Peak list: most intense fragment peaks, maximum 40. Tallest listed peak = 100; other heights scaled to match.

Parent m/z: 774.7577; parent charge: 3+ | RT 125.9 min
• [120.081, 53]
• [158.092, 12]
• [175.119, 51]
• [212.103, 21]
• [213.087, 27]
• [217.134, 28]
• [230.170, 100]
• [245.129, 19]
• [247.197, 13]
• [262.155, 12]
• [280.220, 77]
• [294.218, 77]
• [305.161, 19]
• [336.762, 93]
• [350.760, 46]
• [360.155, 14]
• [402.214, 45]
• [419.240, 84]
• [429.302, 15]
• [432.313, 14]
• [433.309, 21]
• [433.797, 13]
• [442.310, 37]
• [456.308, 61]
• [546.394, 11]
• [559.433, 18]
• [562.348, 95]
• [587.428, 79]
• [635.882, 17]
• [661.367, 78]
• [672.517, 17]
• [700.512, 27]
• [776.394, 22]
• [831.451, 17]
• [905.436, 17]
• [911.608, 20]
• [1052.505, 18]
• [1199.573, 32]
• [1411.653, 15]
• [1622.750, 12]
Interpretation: (tmt)-K(tmt)IPNPDFFEDLEPFR
Reliability: firm, 99%
Monoisotopic mass: 2321.2462 Da | Mass error: +2.2 ppm | Matched intensity: 79% | Protein match: Calnexin (CANX, P27824) | Location: 401-415 | Precursor neutral mass: 2321.251 Da
What each peak is:
• [120.081, 53] Imm-F
• [158.092, 12] y1-NH3
• [175.119, 51] y1
• [212.103, 21] int PN
• [213.087, 27] int PD
• [217.134, 28] int PF-CO
• [230.170, 100] cleaved tag
• [245.129, 19] int PF
• [247.197, 13] ?
• [262.155, 12] ?
• [280.220, 77] ?
• [294.218, 77] b1 2+
• [305.161, 19] y2-NH3
• [336.762, 93] ?
• [350.760, 46] b2 2+
• [360.155, 14] int PDF
• [402.214, 45] y3-NH3
• [419.240, 84] y3
• [429.302, 15] ?
• [432.313, 14] ?
• [433.309, 21] ?
• [433.797, 13] ?
• [442.310, 37] ?
• [456.308, 61] b4 2+
• [546.394, 11] ?
• [559.433, 18] a1
• [562.348, 95] b6 2+
• [587.428, 79] b1
• [635.882, 17] b7 2+
• [661.367, 78] y5
• [672.517, 17] a2
• [700.512, 27] b2
• [776.394, 22] y6
• [831.451, 17] b10 2+
• [905.436, 17] y7
• [911.608, 20] b4
• [1052.505, 18] y8
• [1199.573, 32] y9
• [1411.653, 15] y11
• [1622.750, 12] y13

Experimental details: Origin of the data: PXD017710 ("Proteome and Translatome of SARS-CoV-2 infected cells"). The analysed material came from Homo sapiens. Methanol/chloroform precipitation, urea lysis, LysC/trypsin digestion, C18 SepPak desalting, TMT labelling, pooling, high-pH reversed-phase fractionation (8 fractions); Q Exactive HF. The sample: run type: fraction series; material: cells; fraction: 6. Digestion: trypsin. Acquired on Q Exactive HF with HCD.